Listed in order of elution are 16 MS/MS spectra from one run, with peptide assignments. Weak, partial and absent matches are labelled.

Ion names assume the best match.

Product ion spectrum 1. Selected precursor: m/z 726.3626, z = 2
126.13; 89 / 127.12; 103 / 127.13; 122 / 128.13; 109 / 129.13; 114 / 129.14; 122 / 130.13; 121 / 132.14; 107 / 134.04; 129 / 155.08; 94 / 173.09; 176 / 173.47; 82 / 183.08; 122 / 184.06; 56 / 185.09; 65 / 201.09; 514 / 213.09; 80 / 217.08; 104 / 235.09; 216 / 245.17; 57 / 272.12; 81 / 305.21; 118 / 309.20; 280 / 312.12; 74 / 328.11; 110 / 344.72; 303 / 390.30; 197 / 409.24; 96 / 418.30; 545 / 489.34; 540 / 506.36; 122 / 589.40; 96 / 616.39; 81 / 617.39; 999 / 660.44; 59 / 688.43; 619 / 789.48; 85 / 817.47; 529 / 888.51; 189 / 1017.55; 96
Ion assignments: 134.04 [y1] | 235.09 [y2] | 418.30 [b1] | 489.34 [b2] | 617.39 [b3] | 688.43 [b4] | 817.47 [b5] | 888.51 [b6] | 1017.55 [b7] | 217.08 [y2-H2O] | 390.30 [a1] | 589.40 [a3] | 660.44 [a4] | 789.48 [a5] | 173.09 [internal AE-CO] | 183.08 [internal AE-H2O] | 201.09 [internal AE] | 272.12 [internal AEA] | 305.21 [whole tag]
Candidate: [iTRAQ8plex]-IAQAEAEAETD 0.99
Error: +0.8 ppm | Share of listed intensity explained: 69% | Measured neutral mass: 1450.711 Da | Cleavage: one end was not made by the enzyme | Order not fixed by the main ion series: A8-E9

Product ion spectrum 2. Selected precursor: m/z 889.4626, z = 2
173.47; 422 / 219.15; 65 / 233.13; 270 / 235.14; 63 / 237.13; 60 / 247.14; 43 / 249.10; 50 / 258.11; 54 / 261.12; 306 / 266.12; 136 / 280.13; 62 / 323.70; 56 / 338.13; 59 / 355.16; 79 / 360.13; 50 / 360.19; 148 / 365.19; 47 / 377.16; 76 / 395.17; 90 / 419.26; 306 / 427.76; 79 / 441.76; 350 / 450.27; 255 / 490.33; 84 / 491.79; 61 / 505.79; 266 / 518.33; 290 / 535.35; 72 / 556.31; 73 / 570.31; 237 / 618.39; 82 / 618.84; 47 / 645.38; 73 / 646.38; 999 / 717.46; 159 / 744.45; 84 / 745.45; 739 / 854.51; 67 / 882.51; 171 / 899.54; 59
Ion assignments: 280.13 [y2] | 419.26 [b1] | 518.33 [b2] | 646.38 [b3] | 745.45 [b4] | 882.51 [b5] | 505.79 [b6^2+] | 570.31 [b7^2+] | 618.84 [b8^2+] | 490.33 [a2] | 618.39 [a3] | 717.46 [a4] | 854.51 [a5] | 219.15 [internal VF-CO] | 233.13 [internal PY-CO] | 237.13 [internal VH] | 247.14 [internal VF] | 258.11 [internal QE] | 261.12 [internal PY] | 266.12 [internal HQ] | 355.16 [internal QEP] | 360.19 [internal PYV] | 365.19 [internal QVH] | 377.16 [internal HQE-H2O] | 395.17 [internal HQE]
Candidate: [iTRAQ8plex]-NVQVHQEPYVFN 0.99
Error: +0.3 ppm | Share of listed intensity explained: 73% | Measured neutral mass: 1776.911 Da | Cleavage: one end was not made by the enzyme | Order not fixed by the main ion series: Y9-V10, F11-N12

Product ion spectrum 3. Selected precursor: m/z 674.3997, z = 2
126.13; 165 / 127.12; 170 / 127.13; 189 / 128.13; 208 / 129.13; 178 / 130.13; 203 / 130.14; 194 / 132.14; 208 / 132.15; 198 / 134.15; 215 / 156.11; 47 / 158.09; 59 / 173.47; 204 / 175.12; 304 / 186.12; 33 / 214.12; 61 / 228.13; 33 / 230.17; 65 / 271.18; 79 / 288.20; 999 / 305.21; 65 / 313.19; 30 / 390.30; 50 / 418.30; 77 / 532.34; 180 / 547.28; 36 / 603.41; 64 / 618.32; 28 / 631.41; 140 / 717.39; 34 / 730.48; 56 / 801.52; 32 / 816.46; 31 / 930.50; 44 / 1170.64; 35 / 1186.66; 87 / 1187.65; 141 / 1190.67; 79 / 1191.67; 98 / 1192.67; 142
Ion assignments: 175.12 [y1] | 288.20 [y2] | 547.28 [y5] | 618.32 [y6] | 717.39 [y7] | 816.46 [y8] | 930.50 [y9] | 418.30 [b1] | 532.34 [b2] | 631.41 [b3] | 730.48 [b4] | 801.52 [b5] | 158.09 [y1-NH3] | 271.18 [y2-NH3] | 390.30 [a1] | 603.41 [a3] | 186.12 [internal NV-CO] | 214.12 [internal NV] | 228.13 [internal VAG] | 313.19 [internal NVV] | 305.21 [whole tag]
Candidate: [iTRAQ8plex]-LNVVAGSDLR 0.99
Error: +1.8 ppm | Share of listed intensity explained: 46% | Measured neutral mass: 1346.785 Da | Cleavage: one end was not made by the enzyme | Order not fixed by the main ion series: G6-D8

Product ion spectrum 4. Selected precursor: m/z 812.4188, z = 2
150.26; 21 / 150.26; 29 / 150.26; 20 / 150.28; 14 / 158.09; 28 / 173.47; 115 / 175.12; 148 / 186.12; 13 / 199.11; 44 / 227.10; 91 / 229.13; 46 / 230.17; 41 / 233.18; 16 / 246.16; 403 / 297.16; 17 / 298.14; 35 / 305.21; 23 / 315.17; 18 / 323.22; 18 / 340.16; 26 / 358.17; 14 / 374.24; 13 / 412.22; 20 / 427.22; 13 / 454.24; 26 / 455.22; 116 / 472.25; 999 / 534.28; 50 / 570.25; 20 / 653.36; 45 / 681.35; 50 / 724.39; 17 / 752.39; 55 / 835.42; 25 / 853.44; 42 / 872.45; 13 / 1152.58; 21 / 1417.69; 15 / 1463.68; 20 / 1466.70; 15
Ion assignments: 175.12 [y1] | 246.16 [y2] | 472.25 [y4] | 872.45 [y8] | 534.28 [b2] | 681.35 [b3] | 752.39 [b4] | 853.44 [b5] | 1152.58 [b8] | 158.09 [y1-NH3] | 229.13 [y2-NH3] | 358.17 [y3-NH3] | 454.24 [y4-H2O] | 455.22 [y4-NH3] | 570.25 [y5-NH3] | 835.42 [b5-H2O] | 653.36 [a3] | 724.39 [a4] | 199.11 [internal PE-CO] | 227.10 [internal PE] | 298.14 [internal PEA] | 305.21 [whole tag]
Candidate: [iTRAQ8plex]-NN[Deamidated]FATIADPEAR 0.50; [iTRAQ8plex]-N[Deamidated]NFATIADPEAR 0.45
The fragments leave the site open.
Measured neutral mass: 1622.823 Da

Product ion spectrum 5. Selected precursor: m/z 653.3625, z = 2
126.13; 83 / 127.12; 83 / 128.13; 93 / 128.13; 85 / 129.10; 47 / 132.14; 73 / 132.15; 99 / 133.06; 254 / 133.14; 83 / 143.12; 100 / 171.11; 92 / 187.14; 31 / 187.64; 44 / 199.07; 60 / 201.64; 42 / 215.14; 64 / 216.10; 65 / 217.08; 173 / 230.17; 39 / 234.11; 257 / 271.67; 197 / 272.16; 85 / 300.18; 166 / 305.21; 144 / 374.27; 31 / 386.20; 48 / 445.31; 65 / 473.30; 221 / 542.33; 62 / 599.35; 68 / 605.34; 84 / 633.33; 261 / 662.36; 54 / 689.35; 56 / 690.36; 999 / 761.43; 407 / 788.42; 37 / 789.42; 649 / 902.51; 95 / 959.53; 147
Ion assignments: 133.06 [y1] | 234.11 [y2] | 473.30 [b2] | 633.33 [b3] | 690.36 [b4] | 789.42 [b5] | 902.51 [b6] | 959.53 [b7] | 216.10 [y2-H2O] | 217.08 [y2-NH3] | 386.20 [y4-H2O] | 599.35 [y6-NH3] | 374.27 [a1] | 445.31 [a2] | 605.34 [a3] | 662.36 [a4] | 761.43 [a5] | 143.12 [internal IG-CO] | 171.11 [internal IG] | 187.14 [internal LT-CO] | 215.14 [internal LT] | 272.16 [internal GLT] | 305.21 [whole tag]
Candidate: [iTRAQ8plex]-PAC[Carbamidomethyl]GVIGLTN 0.99
Error: +3.0 ppm | Share of listed intensity explained: 77% | Measured neutral mass: 1304.710 Da | Order not fixed by the main ion series: P1-A2

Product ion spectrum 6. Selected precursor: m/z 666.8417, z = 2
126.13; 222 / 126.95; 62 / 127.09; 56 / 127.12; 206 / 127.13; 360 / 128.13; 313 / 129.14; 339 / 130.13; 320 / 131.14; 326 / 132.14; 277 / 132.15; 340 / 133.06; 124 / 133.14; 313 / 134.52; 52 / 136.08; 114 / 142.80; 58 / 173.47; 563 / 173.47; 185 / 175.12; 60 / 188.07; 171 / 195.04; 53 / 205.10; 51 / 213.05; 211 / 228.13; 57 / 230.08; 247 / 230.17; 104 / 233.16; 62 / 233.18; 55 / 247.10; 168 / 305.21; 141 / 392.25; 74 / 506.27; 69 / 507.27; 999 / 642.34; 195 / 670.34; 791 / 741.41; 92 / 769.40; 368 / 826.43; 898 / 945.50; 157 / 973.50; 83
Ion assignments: 133.06 [y1] | 247.10 [y2] | 392.25 [b1] | 507.27 [b2] | 670.34 [b3] | 769.40 [b4] | 826.43 [b5] | 973.50 [b6] | 230.08 [y2-NH3] | 642.34 [a3] | 741.41 [a4] | 945.50 [a6] | 205.10 [internal GF] | 228.13 [internal IN] | 136.08 [imm. Y] | 305.21 [whole tag]
Candidate: [iTRAQ8plex]-SDYVGFINN 0.99
Error: +1.8 ppm | Share of listed intensity explained: 49% | Measured neutral mass: 1331.669 Da | Cleavage: one end was not made by the enzyme | Order not fixed by the main ion series: none

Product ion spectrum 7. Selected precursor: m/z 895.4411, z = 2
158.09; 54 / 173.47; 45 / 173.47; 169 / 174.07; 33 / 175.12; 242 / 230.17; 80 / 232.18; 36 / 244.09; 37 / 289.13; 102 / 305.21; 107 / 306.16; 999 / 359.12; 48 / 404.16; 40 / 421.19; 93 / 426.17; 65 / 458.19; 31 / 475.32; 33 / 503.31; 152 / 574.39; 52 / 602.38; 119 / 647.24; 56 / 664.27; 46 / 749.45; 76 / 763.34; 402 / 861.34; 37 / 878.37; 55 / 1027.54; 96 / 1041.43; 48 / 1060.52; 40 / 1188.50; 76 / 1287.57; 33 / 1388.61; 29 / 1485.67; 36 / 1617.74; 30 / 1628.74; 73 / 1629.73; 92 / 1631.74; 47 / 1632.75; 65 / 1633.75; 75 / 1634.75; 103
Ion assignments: 175.12 [y1] | 306.16 [y2] | 421.19 [y3] | 664.27 [y5] | 763.34 [y6] | 878.37 [y7] | 1041.43 [y8] | 1188.50 [y9] | 1287.57 [y10] | 1388.61 [y11] | 503.31 [b2] | 602.38 [b3] | 749.45 [b4] | 1027.54 [b6] | 158.09 [y1-NH3] | 289.13 [y2-NH3] | 404.16 [y3-NH3] | 647.24 [y5-NH3] | 861.34 [y7-NH3] | 475.32 [a2] | 574.39 [a3] | 244.09 [internal NE] | 359.12 [internal NED] | 426.17 [internal FYD] | 458.19 [internal DVNE] | 305.21 [whole tag]
Candidate: [iTRAQ8plex]-PTVFYDVNEDMR 0.99
Error: +1.0 ppm | Share of listed intensity explained: 77% | Measured neutral mass: 1788.868 Da | Order not fixed by the main ion series: N8-E9

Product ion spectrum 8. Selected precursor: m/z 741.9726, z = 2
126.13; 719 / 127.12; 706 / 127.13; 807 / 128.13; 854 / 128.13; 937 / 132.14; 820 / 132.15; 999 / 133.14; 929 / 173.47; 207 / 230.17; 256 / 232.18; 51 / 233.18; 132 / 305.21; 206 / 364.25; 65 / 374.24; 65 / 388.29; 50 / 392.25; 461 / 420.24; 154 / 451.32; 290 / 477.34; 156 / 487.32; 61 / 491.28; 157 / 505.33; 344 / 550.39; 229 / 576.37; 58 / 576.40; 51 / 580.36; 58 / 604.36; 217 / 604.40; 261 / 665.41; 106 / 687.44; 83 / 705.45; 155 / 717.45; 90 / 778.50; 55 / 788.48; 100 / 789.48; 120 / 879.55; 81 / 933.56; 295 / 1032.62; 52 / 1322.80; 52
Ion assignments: 451.32 [y1] | 550.39 [y2] | 665.41 [y3] | 778.50 [y4] | 879.55 [y5] | 392.25 [b1] | 505.33 [b2] | 604.40 [b3] | 705.45 [b4] | 933.56 [b6] | 1032.62 [b7] | 487.32 [b2-H2O] | 687.44 [b4-H2O] | 364.25 [a1] | 477.34 [a2] | 576.40 [a3] | 305.21 [whole tag]
Candidate: [iTRAQ8plex]-SIVTLDVK[iTRAQ8plex] 0.99
Error: +1.9 ppm | Share of listed intensity explained: 26% | Measured neutral mass: 1481.931 Da | Order not fixed by the main ion series: none

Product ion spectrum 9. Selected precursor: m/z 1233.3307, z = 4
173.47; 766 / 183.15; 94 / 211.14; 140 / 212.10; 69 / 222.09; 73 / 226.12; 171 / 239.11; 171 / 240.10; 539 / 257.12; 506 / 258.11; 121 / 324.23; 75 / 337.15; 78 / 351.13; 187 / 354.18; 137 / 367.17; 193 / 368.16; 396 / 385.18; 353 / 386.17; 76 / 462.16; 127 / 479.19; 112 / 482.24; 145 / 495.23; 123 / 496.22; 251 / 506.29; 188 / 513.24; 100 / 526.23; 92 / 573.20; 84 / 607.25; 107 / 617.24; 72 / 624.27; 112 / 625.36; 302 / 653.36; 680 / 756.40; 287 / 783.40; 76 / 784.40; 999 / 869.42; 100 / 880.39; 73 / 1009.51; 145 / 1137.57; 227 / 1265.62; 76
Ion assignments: none
Candidate: no peptide assigned
Measured neutral mass: 4929.294 Da

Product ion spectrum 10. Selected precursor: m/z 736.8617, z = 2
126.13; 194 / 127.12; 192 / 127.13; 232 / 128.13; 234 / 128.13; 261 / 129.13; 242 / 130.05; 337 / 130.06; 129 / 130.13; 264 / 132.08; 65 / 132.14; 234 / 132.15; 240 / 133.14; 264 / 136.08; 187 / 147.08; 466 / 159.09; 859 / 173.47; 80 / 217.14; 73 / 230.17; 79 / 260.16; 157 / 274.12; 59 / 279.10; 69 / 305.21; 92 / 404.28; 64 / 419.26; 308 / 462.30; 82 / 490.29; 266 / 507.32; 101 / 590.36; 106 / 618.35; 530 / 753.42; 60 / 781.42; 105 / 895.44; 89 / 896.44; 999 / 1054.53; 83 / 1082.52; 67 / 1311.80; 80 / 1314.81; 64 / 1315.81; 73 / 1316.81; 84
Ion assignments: 147.08 [y1] | 260.16 [y2] | 419.26 [b1] | 490.29 [b2] | 618.35 [b3] | 781.42 [b4] | 896.44 [b5] | 1082.52 [b6] | 130.05 [y1-NH3] | 462.30 [a2] | 590.36 [a3] | 753.42 [a4] | 1054.53 [a6] | 279.10 [internal YD] | 136.08 [imm. Y] | 159.09 [imm. W] | 305.21 [whole tag]
Candidate: [iTRAQ8plex]-NAQYDWMLQ 0.99
Error: +1.1 ppm | Share of listed intensity explained: 58% | Measured neutral mass: 1471.709 Da | Cleavage: one end was not made by the enzyme | Order not fixed by the main ion series: none

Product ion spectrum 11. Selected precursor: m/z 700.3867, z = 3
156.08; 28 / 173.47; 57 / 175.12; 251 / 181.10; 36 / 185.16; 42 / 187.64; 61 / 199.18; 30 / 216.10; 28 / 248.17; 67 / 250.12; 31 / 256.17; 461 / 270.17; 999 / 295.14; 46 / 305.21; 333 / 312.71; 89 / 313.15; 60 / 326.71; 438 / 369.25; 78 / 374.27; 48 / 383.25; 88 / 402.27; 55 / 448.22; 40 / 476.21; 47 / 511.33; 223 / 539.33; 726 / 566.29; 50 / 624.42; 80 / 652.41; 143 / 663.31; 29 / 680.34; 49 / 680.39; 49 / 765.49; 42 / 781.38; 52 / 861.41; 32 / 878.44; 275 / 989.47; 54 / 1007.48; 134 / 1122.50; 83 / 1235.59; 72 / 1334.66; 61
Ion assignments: 175.12 [y1] | 566.29 [y4] | 680.34 [y5] | 781.38 [y6] | 878.44 [y7] | 1007.48 [y8] | 1122.50 [y9] | 1235.59 [y10] | 1334.66 [y11] | 402.27 [b1] | 539.33 [b2] | 270.17 [b2^2+] | 652.41 [b3] | 326.71 [b3^2+] | 765.49 [b4] | 383.25 [b4^2+] | 663.31 [y5-NH3] | 861.41 [y7-NH3] | 989.47 [y8-H2O] | 374.27 [a1] | 511.33 [a2] | 624.42 [a3] | 216.10 [internal TN] | 295.14 [internal PTN-H2O] | 313.15 [internal PTN] | 476.21 [internal PTNY] | 305.21 [whole tag]
Candidate: [iTRAQ8plex]-PHLIVLDEPTNYLDR 0.85; [iTRAQ8plex]-PHLLVLDEPTNYLDR 0.15
The I/L forms fit the peaks equally well.
Error: +0.8 ppm | Share of listed intensity explained: 81% | Measured neutral mass: 2098.138 Da | Order not fixed by the main ion series: Y12-D14

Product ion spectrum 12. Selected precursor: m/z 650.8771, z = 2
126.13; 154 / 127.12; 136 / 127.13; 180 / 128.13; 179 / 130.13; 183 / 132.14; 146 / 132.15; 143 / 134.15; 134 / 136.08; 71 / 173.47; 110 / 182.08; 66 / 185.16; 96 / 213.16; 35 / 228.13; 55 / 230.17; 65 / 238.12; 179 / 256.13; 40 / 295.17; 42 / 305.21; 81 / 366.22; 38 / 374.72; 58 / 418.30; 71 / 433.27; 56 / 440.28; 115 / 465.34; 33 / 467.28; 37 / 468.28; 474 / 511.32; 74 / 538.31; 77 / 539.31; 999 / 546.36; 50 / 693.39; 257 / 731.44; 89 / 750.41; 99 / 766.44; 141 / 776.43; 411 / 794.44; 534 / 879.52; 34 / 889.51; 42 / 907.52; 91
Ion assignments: 182.08 [y1] | 295.17 [y2] | 468.28 [b1] | 539.31 [b2] | 693.39 [b4] | 794.44 [b5] | 907.52 [b6] | 776.43 [b5-H2O] | 889.51 [b6-H2O] | 440.28 [a1] | 511.32 [a2] | 766.44 [a5] | 879.52 [a6] | 185.16 [internal IV-CO] | 213.16 [internal IV] | 238.12 [internal PGT-H2O] | 256.13 [internal PGT] | 136.08 [imm. Y] | 305.21 [whole tag]
Candidate: [iTRAQ8plex]-YAPGTIVLY 0.99
Error: +1.2 ppm | Share of listed intensity explained: 64% | Measured neutral mass: 1299.740 Da | Cleavage: one end was not made by the enzyme | Order not fixed by the main ion series: P3-G4

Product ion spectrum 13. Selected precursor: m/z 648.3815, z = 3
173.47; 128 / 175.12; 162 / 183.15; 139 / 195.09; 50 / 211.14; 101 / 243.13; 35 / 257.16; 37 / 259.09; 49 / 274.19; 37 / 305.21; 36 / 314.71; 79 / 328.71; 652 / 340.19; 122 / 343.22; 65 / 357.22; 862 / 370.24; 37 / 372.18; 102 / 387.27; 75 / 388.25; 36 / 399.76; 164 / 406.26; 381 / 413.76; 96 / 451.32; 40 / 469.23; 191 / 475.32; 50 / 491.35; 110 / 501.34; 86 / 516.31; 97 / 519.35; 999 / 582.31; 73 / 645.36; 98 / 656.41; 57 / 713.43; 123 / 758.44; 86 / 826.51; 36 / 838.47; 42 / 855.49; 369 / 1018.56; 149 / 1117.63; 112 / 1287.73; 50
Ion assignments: 175.12 [y1] | 274.19 [y2] | 387.27 [y3] | 516.31 [y4] | 645.36 [y5] | 758.44 [y6] | 855.49 [y7] | 1018.56 [y8] | 1117.63 [y9] | 1287.73 [y11] | 406.26 [b1] | 519.35 [b2] | 656.41 [b3] | 328.71 [b3^2+] | 713.43 [b4] | 357.22 [b4^2+] | 826.51 [b5] | 413.76 [b5^2+] | 257.16 [y2-NH3] | 370.24 [y3-NH3] | 838.47 [y7-NH3] | 501.34 [b2-H2O] | 491.35 [a2] | 183.15 [internal PL-CO] | 195.09 [internal HG] | 211.14 [internal PL] | 243.13 [internal LE] | 259.09 [internal EE] | 340.19 [internal PLE] | 372.18 [internal LEE] | 469.23 [internal PLEE] | 582.31 [internal PLEEL] | 305.21 [whole tag]
Candidate: [iTRAQ8plex]-TLHGIVYPLEELVR 0.99
Error: +1.7 ppm | Share of listed intensity explained: 91% | Measured neutral mass: 1942.123 Da | Cleavage: one end was not made by the enzyme | Order not fixed by the main ion series: none

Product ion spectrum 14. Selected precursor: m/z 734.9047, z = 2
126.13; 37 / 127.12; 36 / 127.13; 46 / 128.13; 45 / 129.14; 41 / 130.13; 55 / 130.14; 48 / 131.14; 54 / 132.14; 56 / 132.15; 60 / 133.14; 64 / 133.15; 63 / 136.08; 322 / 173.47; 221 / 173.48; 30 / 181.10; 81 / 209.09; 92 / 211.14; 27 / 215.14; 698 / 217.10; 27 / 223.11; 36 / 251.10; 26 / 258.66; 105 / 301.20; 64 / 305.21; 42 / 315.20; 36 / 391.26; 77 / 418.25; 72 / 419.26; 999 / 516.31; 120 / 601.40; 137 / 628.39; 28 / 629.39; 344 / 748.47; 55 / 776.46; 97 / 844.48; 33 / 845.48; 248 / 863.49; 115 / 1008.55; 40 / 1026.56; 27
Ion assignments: 215.14 [y2] | 419.26 [b1] | 516.31 [b2] | 629.39 [b3] | 776.46 [b4] | 863.49 [b5] | 1026.56 [b6] | 845.48 [b5-H2O] | 1008.55 [b6-H2O] | 391.26 [a1] | 601.40 [a3] | 748.47 [a4] | 211.14 [internal PL] | 223.11 [internal SY-CO] | 251.10 [internal SY] | 136.08 [imm. Y] | 305.21 [whole tag]
Candidate: [iTRAQ8plex]-NPLFSYVEPV 0.99
Error: +2.2 ppm | Share of listed intensity explained: 71% | Measured neutral mass: 1467.795 Da | Cleavage: one end was not made by the enzyme | Order not fixed by the main ion series: V7-E8, P9-V10

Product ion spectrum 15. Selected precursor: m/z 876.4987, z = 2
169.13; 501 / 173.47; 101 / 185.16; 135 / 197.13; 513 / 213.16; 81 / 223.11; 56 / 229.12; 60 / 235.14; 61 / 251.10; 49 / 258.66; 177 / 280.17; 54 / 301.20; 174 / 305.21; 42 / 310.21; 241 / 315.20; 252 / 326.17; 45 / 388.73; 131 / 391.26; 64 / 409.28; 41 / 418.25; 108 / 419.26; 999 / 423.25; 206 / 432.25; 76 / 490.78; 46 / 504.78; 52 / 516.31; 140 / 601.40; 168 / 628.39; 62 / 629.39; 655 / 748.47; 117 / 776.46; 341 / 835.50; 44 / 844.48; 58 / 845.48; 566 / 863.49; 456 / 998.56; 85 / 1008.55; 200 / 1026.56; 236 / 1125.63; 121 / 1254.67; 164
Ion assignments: 419.26 [b1] | 516.31 [b2] | 629.39 [b3] | 776.46 [b4] | 863.49 [b5] | 1026.56 [b6] | 1125.63 [b7] | 1254.67 [b8] | 845.48 [b5-H2O] | 1008.55 [b6-H2O] | 391.26 [a1] | 601.40 [a3] | 748.47 [a4] | 835.50 [a5] | 998.56 [a6] | 169.13 [internal PV-CO] | 185.16 [internal VL-CO] | 197.13 [internal PV] | 213.16 [internal VL] | 223.11 [internal SY-CO] | 229.12 [internal VE] | 251.10 [internal SY] | 310.21 [internal PVL] | 326.17 [internal VEP] | 409.28 [internal PVLV] | 305.21 [whole tag]
Candidate: [iTRAQ8plex]-NPLFSYVEPVLVA 0.99
Error: +0.9 ppm | Share of listed intensity explained: 80% | Measured neutral mass: 1750.983 Da | Cleavage: one end was not made by the enzyme | Order not fixed by the main ion series: P9-A13

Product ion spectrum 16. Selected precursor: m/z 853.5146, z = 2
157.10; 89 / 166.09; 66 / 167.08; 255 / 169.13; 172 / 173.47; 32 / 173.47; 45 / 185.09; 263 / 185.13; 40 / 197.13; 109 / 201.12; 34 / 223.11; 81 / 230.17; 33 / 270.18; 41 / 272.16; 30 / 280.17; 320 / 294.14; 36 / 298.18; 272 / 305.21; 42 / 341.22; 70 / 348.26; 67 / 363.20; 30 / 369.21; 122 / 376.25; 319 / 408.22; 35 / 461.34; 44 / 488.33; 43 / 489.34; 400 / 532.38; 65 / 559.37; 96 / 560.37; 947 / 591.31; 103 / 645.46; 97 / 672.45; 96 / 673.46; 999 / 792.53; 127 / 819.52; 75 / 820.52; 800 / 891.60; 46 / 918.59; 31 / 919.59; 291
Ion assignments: 166.09 [y1] | 223.11 [y2] | 294.14 [y3] | 591.31 [y6] | 376.25 [b1] | 489.34 [b2] | 560.37 [b3] | 673.46 [b4] | 820.52 [b5] | 919.59 [b6] | 348.26 [a1] | 461.34 [a2] | 532.38 [a3] | 645.46 [a4] | 792.53 [a5] | 891.60 [a6] | 157.10 [internal PS-CO] | 167.08 [internal PS-H2O] | 169.13 [internal VP-CO] | 185.09 [internal PS] | 185.13 [internal LA] | 197.13 [internal VP] | 201.12 [internal SL] | 272.16 [internal SLA] | 280.17 [internal PSL-H2O] | 298.18 [internal PSL] | 369.21 [internal PSLA] | 305.21 [whole tag]
Candidate: [iTRAQ8plex]-ALAIFVPVPSLAGF 0.99
Error: +1.5 ppm | Share of listed intensity explained: 91% | Measured neutral mass: 1705.015 Da | Cleavage: one end was not made by the enzyme | Order not fixed by the main ion series: P7-V8, P9-L11

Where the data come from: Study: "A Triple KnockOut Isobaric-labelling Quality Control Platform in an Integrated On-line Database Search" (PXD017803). Origin (species): Saccharomyces cerevisiae. The proteins underwent trypsin digestion. These are HCD spectra.